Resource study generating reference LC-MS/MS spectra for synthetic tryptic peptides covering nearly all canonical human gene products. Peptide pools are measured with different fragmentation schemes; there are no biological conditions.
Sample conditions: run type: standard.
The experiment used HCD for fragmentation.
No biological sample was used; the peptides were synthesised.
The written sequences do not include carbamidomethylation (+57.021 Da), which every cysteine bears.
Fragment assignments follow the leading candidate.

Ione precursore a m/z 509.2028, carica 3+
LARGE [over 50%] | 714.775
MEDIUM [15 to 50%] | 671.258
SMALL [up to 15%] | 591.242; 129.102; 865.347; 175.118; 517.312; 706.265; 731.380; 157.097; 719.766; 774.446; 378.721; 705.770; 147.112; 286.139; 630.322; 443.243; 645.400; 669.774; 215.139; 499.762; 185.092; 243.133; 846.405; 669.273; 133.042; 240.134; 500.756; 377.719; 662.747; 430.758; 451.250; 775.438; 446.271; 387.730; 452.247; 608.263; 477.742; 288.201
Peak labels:
| m/z | ion |
|---|---|
| 133.042 | imm. C(cam) |
| 157.097 | a2 |
| 175.118 | y1 |
| 185.092 | b2 |
| 288.201 | y2 |
| 591.242 | y8(2+) |
| 608.263 | y4 |
| 662.747 | y9-NH3(2+) |
| 671.258 | y9(2+) |
| 705.770 | y10-H2O(2+) |
| 706.265 | y10-NH3(2+) |
| 714.775 | y10(2+) |
| 865.347 | y6 |
Top candidate: PSCCRPCCCLR (secure, 99%)
Molecular formula: C56H96N22O18S5; Calculated monoisotopic mass: 1524.5877 Da; Error: -0.7 ppm; Matched intensity: 66%; Backbone bonds with an ion: 7 of 10; Precursor neutral mass: 1524.587 Da